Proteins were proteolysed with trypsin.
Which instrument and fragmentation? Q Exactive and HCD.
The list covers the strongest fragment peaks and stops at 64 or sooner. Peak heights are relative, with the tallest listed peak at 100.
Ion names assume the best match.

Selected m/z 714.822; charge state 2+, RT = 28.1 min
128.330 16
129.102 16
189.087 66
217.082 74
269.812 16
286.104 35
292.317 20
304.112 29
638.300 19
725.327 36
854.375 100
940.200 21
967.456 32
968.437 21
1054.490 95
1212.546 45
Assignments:
- 638.30: y6
- 725.33: y7
- 854.38: y8
- 967.46: y9
- 1054.49: y10
- 1212.55: y12
- 217.08: b2
- 304.11: b3
- 129.10: y1-18
- 286.10: b3-18
- 189.09: a2
Putative peptide: SESASLESSESTSK
Confidence: 0.99
Monoisotopic mass: 1427.6264 Da
Explained intensity: 85%
Bonds covered: 7 of 13
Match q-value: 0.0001
Neutral mass: 1427.629 Da